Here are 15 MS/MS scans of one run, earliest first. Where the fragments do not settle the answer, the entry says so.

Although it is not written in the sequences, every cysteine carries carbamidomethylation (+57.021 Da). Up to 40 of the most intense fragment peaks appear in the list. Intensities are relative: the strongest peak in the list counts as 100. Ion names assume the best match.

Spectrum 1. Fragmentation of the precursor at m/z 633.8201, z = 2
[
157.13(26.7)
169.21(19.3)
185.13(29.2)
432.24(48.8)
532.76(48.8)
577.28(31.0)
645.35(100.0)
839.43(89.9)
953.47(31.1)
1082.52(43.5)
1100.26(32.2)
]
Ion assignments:
645.35  y5
839.43  y7
432.24  y3
532.76  y9-H2O 2+
1082.52  y9
953.47  y8
577.28  y10 2+
185.13  b2
157.13  a2
Leading candidate: LAENGHNVWAR (confidence 0.99)
Matched intensity: 90% | From protein: Ryanodine receptor 1 (Ryr1, E9PZQ0)

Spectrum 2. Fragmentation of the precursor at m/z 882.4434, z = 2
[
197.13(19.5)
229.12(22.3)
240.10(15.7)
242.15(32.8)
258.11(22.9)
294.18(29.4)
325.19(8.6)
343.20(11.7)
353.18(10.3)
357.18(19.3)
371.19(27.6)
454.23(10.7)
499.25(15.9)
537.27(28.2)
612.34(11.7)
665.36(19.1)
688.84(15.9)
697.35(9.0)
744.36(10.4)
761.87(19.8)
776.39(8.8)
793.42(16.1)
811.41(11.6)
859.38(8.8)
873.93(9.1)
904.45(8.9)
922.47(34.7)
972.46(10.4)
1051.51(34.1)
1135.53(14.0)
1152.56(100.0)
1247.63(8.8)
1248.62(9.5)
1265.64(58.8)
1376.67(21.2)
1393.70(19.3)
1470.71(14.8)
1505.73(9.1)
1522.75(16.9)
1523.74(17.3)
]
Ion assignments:
1152.56  y9
1265.64  y10
922.47  y7
1051.51  y8
242.15  b3
294.18  y2
537.27  y4
371.19  b4
258.11  internal EQ
229.12  internal VE
1376.67  y11-NH3
761.87  y12 2+
357.18  internal VEQ
1393.70  y11
665.36  y5
1523.74  y12 M+1
1522.75  y12
793.42  y6
499.25  b5
688.84  y11-NH3 2+
240.10  internal EQ-H2O
1470.71  b13
1135.53  y9-NH3
343.20  a4
612.34  b6
811.41  y13 2+
353.18  b4-H2O
1248.62  y10-NH3
1505.73  y12-NH3
873.93  p-NH3 2+
697.35  y11 2+
904.45  y7-H2O
776.39  y6-NH3
1247.63  y10-H2O
Leading candidate: AAVEQLTEEQKNEFK (confidence 0.99)
Matched intensity: 91% | From protein: Troponin C, slow skeletal and cardiac muscles (Tnnc1, P19123)

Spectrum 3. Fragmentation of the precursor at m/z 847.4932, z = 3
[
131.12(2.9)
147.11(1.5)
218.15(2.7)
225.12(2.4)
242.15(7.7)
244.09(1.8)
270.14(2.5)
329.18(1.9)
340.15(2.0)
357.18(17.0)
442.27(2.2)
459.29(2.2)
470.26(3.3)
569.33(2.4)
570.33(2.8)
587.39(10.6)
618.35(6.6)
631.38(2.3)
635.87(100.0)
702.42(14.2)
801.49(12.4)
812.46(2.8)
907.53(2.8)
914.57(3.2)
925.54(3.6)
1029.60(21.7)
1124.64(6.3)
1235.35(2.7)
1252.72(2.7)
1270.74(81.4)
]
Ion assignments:
635.87  b12 2+
1270.74  b12
1252.72  b12-H2O
631.38  b6-NH3
Leading candidate: IRPPALRPPGQSPPPALRAAPGAPR (confidence 0.60)

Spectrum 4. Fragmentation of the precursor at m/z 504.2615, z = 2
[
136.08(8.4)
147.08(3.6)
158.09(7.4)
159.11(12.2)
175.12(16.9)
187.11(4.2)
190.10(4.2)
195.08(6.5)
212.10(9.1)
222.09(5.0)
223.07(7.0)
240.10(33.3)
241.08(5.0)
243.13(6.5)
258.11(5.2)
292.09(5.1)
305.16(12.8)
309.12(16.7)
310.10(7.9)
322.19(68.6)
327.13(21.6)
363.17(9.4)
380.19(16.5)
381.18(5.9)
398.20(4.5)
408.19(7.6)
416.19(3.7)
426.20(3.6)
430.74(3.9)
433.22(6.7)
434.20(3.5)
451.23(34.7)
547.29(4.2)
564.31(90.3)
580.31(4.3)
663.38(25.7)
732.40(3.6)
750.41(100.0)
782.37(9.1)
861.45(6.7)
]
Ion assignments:
750.41  y6
564.31  y4
322.19  y2
451.23  y3
240.10  b2-H2O
663.38  y5
327.13  b3-H2O
175.12  y1
305.16  y2-NH3
159.11  internal SV-CO
158.09  y1-NH3
861.45  y7-NH3
433.22  y3-H2O
243.13  internal LE
258.11  b2
241.08  b2-NH3
547.29  y4-NH3
187.11  internal SV
430.74  y7-H2O 2+
426.20  b4-H2O
732.40  y6-H2O
434.20  y3-NH3
Leading candidate: EQSVLEFR (confidence 0.99)
Matched intensity: 78% | From protein: Titin (Ttn, A2ASS6)

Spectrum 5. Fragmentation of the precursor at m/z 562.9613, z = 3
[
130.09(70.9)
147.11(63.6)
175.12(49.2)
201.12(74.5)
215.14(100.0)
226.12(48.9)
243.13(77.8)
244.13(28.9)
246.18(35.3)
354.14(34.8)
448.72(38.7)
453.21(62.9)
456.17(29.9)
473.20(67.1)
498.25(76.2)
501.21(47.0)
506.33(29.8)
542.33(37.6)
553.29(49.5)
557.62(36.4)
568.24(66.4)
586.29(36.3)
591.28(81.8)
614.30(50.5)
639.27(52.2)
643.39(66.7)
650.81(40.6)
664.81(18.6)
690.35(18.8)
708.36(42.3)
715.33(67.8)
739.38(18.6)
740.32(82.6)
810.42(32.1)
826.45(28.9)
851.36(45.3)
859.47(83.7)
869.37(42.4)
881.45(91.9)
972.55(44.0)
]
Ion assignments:
859.47  y7
591.28  b10 2+
130.09  y1-NH3
715.33  b6
473.20  b4
643.39  y5
147.11  y1
501.21  internal SEHF
972.55  y8
586.29  b5
246.18  y2
354.14  internal SEH
456.17  b4-NH3
506.33  y4
664.81  b11 2+
Leading candidate: NDKDIELSEHFLVK (confidence 0.99)
Matched intensity: 38% | From protein: Myomesin 2 (Myom2, Q14BI5)
Probable second peptide in the scan: DKYTTVLETADYDR (3+, m/z 563.94): y1 175.12, b2 244.13, y3 453.21, y4 568.24, y5 639.27, b6 708.36, y6 740.32, y7 869.37

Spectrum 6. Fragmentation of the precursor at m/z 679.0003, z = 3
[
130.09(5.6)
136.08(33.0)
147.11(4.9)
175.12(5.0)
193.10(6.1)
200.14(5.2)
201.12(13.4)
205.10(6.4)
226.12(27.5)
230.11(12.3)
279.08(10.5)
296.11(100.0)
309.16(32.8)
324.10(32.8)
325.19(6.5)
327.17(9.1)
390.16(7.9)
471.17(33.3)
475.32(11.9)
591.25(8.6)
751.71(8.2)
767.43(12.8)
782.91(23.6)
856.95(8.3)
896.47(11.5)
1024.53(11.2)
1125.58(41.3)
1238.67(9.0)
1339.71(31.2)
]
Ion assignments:
296.11  a2
1125.58  y9
471.17  b3
136.08  Y immonium
309.16  internal PQT-H2O
324.10  b2
1339.71  y11
226.12  internal PQ
782.91  y13 2+
201.12  internal SI
767.43  y6
230.11  internal QT
475.32  y4
896.47  y7
1024.53  y8
327.17  internal PQT
1238.67  y10
130.09  y1-NH3
147.11  y1
Leading candidate: CYFPQTITQEYESIKK (confidence 0.99)
Matched intensity: 86% | From protein: Nebulin (Neb, A0A571BF58)

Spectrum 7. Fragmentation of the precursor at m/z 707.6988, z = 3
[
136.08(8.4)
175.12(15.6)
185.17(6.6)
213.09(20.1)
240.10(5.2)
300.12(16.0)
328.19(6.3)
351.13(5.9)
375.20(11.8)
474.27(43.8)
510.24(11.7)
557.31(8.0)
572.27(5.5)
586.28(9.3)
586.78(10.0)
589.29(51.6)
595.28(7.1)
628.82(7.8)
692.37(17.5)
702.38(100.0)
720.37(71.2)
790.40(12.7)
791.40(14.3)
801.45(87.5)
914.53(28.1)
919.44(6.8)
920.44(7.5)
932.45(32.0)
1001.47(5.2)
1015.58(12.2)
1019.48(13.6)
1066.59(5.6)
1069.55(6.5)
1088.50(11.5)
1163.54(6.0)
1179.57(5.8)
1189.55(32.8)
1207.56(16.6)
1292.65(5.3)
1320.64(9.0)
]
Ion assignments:
702.38  y6
801.45  y7
720.37  b6
589.29  y5
474.27  y4
1189.55  b11-H2O
932.45  b8
914.53  y8
213.09  internal PD
692.37  a6
1207.56  b11
300.12  internal PDS
175.12  y1
1019.48  b9
1015.58  y9
375.20  y3
510.24  b9 2+
1088.50  b10-H2O
1320.64  b12
136.08  Y immonium
557.31  b5
595.28  b11-H2O 2+
328.19  internal VID
1179.57  a11
572.27  y5-NH3
1292.65  a12
1001.47  b9-H2O
Leading candidate: IRAESYPDSSTLVIDVAER (confidence 0.99)
Matched intensity: 86% | From protein: Myosin-binding protein C, slow-type (Mybpc1, A0A571BEN1)

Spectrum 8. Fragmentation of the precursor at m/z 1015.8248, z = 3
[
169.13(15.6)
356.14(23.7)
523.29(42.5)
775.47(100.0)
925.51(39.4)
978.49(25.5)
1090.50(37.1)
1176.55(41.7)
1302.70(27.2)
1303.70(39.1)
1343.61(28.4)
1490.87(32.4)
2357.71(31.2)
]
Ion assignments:
775.47  y7
523.29  internal PPKEA
1303.70  y12 M+1
1090.50  b10
1302.70  y12
978.49  y18 2+
356.14  internal PEE
Leading candidate: (pyro)-QTPEEPPKEAPPEDQSPTAEEPTGIFLK (confidence 0.60)

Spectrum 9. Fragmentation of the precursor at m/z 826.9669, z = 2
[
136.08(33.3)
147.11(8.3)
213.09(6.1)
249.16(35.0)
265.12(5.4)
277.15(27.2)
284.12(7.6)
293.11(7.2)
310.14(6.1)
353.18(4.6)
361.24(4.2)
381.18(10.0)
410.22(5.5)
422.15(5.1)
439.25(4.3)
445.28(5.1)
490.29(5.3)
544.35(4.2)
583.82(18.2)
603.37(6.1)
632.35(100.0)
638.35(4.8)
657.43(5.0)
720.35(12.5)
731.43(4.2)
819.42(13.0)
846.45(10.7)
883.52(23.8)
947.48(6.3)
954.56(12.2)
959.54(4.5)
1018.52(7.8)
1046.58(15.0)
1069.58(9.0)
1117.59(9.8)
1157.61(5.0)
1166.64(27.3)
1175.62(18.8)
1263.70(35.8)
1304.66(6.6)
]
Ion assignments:
632.35  y12 2+
1263.70  y12
249.16  a2
136.08  Y immonium
1166.64  y11
277.15  b2
883.52  y8
583.82  y11 2+
954.56  y9
381.18  internal PPDA
1069.58  y10
147.11  y1
284.12  internal PDA
213.09  internal PD
310.14  internal PPD
445.28  y4
657.43  y6
638.35  internal PELVQA
439.25  internal PELV
544.35  y5
Leading candidate: YLLPPDAPELVQAVK (confidence 0.99)
Matched intensity: 71%

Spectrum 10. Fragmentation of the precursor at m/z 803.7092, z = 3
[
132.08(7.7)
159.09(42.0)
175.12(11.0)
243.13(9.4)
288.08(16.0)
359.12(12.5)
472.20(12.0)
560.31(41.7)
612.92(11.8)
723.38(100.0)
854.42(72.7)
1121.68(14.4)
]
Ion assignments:
723.38  y6
854.42  y7
159.09  W immonium
560.31  y5
288.08  b3
359.12  b4
472.20  b5
175.12  y1
Leading candidate: DGDAIVNAQAIDEGWMYGTVQR (confidence 0.90)
Matched intensity: 88%

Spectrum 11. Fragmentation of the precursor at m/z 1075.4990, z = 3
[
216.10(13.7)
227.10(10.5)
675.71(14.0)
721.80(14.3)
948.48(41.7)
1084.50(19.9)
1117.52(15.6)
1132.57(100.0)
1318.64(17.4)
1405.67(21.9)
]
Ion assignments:
1132.57  y9
948.48  y7
1405.67  y12
1084.50  b10
1318.64  y11
216.10  b2
227.10  internal EP
Leading candidate: SQNINEGQNVLFSCEVSGEPSPEIEWFK (confidence 0.60)

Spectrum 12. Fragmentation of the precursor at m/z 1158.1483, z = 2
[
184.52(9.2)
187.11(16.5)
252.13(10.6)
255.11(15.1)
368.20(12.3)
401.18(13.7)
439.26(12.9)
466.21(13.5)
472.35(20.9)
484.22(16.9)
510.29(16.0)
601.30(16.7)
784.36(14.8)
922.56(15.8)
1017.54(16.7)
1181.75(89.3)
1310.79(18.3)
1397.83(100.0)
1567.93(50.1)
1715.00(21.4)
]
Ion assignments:
1397.83  y13
1181.75  y11
1567.93  y15
1715.00  y16
472.35  y4
1310.79  y12
601.30  b6
187.11  b2
510.29  internal PLEVA
401.18  internal SAQN
439.26  internal PLEV
368.20  b4-H2O
Leading candidate: VSAQNTFGISEPLEVASIVIIK (confidence 0.90)
Matched intensity: 78% | From protein: Titin (Ttn, A2ASS6)

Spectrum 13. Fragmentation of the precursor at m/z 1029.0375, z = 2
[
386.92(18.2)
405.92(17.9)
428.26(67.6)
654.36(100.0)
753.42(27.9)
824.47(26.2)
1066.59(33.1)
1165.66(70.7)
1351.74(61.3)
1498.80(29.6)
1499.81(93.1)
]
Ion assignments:
654.36  y6
1165.66  y11
428.26  y4
1351.74  y12
1066.59  y10
1498.80  y13
753.42  y7
824.47  y8
Leading candidate: TGDTAIFWVELAVPEGPVR (confidence 0.90)
Matched intensity: 76% | From protein: Obscurin (Obscn, A2AAJ9)

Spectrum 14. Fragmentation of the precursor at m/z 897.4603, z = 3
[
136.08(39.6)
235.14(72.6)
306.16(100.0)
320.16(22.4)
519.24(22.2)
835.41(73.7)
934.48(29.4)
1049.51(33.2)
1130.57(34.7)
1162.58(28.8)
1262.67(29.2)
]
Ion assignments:
306.16  y2
835.41  y7
235.14  a2
136.08  Y immonium
1049.51  y9
934.48  y8
1162.58  y10
320.16  b3
Leading candidate: VYGIENQDFLLHVLDVGFLPDMR (confidence 0.90)
Matched intensity: 82% | From protein: Ryanodine receptor 1 (Ryr1, E9PZQ0)

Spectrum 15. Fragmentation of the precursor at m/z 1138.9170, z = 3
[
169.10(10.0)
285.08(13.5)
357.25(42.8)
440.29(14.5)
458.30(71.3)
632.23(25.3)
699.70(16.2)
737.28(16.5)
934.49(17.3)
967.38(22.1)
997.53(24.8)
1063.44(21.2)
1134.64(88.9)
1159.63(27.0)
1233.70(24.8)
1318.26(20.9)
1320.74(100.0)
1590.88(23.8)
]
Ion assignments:
1320.74  y12
1134.64  y10
458.30  y4
357.25  y3
632.23  b6-H2O
1233.70  y11
1590.88  y15
967.38  b9-H2O
737.28  b7
440.29  y4-H2O
169.10  internal PA
Leading candidate: EDAGNYSFTIPALGLSTSGNVSVYSVDVITPLK (confidence 0.60)

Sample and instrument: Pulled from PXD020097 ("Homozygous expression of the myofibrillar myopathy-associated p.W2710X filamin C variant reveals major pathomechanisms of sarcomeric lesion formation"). Material from Mus musculus was analysed. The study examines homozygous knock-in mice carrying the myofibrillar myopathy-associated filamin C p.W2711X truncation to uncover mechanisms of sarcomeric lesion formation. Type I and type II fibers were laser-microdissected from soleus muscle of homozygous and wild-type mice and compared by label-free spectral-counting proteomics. The sample was digested using trypsin. The experiment used Q Exactive as its mass spectrometer.